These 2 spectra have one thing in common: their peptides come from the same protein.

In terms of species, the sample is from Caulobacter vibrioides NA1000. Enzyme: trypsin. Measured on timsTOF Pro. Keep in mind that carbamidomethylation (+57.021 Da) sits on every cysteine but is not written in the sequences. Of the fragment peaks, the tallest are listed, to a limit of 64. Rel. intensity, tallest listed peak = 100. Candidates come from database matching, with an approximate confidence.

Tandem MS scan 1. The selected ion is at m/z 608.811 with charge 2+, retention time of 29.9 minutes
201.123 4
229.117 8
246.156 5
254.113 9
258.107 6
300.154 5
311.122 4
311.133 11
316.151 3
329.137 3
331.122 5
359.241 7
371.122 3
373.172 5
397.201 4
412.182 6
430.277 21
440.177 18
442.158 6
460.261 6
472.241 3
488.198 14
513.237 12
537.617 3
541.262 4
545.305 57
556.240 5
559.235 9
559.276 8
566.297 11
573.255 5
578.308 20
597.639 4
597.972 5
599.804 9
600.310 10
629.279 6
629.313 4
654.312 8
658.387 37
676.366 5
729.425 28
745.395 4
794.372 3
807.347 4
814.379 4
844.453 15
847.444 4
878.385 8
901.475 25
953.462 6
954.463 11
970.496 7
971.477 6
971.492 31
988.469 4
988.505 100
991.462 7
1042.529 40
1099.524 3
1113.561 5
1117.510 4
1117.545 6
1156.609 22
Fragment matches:
- y2, 246.16
- y3, 359.24
- y4, 430.28
- y5, 545.31
- y6, 658.39
- y7, 729.43
- y8, 844.45
- y9, 901.48
- y10, 988.51
- y11, 1117.55
- y11++, 559.28
- b2, 229.12
- b3, 316.15
- b4, 373.17
- b5, 488.20
- b6, 559.24
- b10, 971.48
- y10-H2O, 970.50
- y11-H2O, 1099.52
- b7-H2O, 654.31
- b10-H2O, 953.46
- a2, 201.12
- precursor-H2O++, 599.80
- DAL internal, 300.15
- SGDA internal, 331.12
- precursor-H2O++ isotope, 600.31
Plausible peptides:
1. VESGDALDAIAR - 99%

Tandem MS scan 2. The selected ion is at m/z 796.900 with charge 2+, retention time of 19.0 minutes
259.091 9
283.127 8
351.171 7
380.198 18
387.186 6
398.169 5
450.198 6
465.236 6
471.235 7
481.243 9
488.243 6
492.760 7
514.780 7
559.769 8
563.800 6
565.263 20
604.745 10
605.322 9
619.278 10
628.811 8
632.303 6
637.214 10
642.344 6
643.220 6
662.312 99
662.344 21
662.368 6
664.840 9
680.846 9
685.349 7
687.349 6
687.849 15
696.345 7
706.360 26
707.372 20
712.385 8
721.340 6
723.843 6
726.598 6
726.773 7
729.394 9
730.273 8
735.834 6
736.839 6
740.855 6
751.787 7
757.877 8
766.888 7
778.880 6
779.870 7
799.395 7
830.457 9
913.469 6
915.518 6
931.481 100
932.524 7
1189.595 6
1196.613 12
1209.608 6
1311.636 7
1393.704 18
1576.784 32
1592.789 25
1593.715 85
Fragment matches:
- y2, 283.13
- y5, 565.26
- y6, 662.31
- b6, 662.34
- b7++, 380.20
- b9, 931.48
- b10++, 514.78
- b12, 1196.61
- b14++, 706.36
- y4-H2O, 450.20
- y13-NH3++, 687.35
- b4-H2O, 387.19
- b5-H2O, 488.24
- b9-H2O, 913.47
- b14-H2O, 1393.70
- precursor, 1592.79
- PPANT internal, 481.24
Plausible peptides:
1. TTTTTRPATPPANTY - 99%

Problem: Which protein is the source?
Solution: Cell division protein DipM (dipM, A0A0H3C9Q9).

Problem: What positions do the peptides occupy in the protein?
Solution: VESGDALDAIAR (125-136), TTTTTRPATPPANTY (401-415).

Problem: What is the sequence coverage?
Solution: In residues: 27 of 609, or 4%.